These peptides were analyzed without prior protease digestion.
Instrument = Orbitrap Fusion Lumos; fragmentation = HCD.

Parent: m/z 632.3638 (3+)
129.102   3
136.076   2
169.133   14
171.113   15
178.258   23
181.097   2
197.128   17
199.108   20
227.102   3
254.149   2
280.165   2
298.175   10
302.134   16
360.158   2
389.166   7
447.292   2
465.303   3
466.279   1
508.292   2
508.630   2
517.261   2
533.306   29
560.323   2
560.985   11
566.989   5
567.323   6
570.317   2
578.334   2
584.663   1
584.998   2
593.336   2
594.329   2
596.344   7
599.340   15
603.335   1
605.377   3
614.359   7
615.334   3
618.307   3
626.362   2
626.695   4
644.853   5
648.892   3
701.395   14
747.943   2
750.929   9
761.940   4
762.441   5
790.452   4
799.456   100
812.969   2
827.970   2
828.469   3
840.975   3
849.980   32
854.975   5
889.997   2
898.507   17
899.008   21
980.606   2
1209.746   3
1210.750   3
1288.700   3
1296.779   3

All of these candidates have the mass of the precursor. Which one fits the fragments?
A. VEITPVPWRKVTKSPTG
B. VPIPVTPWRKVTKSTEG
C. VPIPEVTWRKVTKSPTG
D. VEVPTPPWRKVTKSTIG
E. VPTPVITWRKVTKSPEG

Best fit: E

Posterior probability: 99%
Identified fragments: y(3) (302.13), y(4) (389.17), y(5) (517.26), y(6) (618.31), y(10)++ (594.33), y(11) (1288.70), y(11)++ (644.85), y(12)++ (701.40), y(13)++ (750.93), y(14)++ (799.46), y(14)+++ (533.31), y(15)++ (849.98), y(15)+++ (566.99), y(16)++ (898.51), y(16)+++ (599.34), b(2) (197.13), b(3) (298.18), y(14)-H2O++ (790.45), y(15)-H2O++ (840.98), y(16)-NH3++ (890.00), b(3)-H2O (280.17), a(2) (169.13), precursor-H2O+++ (626.36), int. PT-CO (171.11), int. PT-H2O (181.10), int. PT (199.11), int. PE (227.10), y(15)+++ isotope (567.32), precursor-H2O+++ isotope (626.70), y(16)++ isotope (899.01)